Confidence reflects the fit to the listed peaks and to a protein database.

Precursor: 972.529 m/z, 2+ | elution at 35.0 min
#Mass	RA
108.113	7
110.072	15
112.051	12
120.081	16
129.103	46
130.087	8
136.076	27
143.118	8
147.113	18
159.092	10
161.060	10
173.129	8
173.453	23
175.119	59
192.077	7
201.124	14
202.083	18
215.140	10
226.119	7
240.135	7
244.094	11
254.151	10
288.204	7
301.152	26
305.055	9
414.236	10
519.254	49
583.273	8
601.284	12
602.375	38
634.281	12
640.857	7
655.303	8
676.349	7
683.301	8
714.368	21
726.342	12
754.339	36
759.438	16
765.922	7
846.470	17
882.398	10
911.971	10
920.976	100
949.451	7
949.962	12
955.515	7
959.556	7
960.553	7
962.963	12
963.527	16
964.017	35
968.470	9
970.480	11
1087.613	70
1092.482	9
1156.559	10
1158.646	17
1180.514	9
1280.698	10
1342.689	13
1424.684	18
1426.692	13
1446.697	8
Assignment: SNVIVKENETLDSALRR 90%
Bond coverage: 5 of 16
Neutral mass: 1943.043 Da
Order not shown by the fragments: S1-N2, V5-D12, S13-R16
Assigned peaks:
y1 +R	175.119
y5	602.375
y13 2+	765.922
b2 +SN	202.083
b3 +V	301.152
b4 +I	414.236
b12	1342.689
p-H2O 2+	963.527
p-NH3 2+	964.017

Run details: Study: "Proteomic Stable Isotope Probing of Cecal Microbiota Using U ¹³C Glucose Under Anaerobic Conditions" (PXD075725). Experimental condition: organism: mouse cecal microbiota; treatment: 100% U-13C glucose labelling; medium: deoxygenated M9 medium with 0.3 g/L sodium thioglycolate; setting: anaerobic incubation. enzyme=trypsin. Tandem mass spectra were obtained on Orbitrap Fusion Lumos by means of HCD fragmentation.